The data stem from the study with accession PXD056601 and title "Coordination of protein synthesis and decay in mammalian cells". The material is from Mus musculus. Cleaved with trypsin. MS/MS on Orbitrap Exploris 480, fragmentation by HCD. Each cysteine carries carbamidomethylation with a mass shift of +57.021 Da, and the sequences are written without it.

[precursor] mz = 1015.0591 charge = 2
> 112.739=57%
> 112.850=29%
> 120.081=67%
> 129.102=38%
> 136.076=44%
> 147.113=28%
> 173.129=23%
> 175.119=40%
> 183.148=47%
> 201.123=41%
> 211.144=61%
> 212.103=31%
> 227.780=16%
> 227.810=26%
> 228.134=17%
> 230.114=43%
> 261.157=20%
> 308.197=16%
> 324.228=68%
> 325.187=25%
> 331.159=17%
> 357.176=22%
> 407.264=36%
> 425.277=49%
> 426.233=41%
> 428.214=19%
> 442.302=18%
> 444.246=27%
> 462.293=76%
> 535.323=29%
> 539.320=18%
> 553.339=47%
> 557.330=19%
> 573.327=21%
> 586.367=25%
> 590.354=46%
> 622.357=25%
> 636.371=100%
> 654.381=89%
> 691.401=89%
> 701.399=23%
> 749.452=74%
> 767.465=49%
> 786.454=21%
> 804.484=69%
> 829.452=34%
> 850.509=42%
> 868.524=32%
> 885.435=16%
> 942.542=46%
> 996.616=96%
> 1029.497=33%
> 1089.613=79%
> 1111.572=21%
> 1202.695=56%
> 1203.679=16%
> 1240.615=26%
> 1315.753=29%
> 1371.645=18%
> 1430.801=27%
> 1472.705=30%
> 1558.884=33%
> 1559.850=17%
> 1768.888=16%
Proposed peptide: AASLQQDLLFLQDQLGLR
Conf.: firm
Close rivals: none
Modifications: none
Matched intensity: 24%
Bond coverage: 11 of 17
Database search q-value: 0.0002
Protein: HAUS augmin-like complex subunit 5 (Haus5, Q9D786)
Species: Mus musculus
Precursor neutral mass: 2028.104 Da
Order not fixed by the main ion series: A1-S3, L4-Q5, Q14-L17
Identified fragments:
imm. F	120.081
y1	175.119
b3-H2O	212.103
b3	230.114
b4-H2O	325.187
int QDL	357.176
y5	586.367
y6	701.399
y7	829.452
y8	942.542
y9	1089.613
y10	1202.695
y11	1315.753
y12	1430.801
y13	1558.884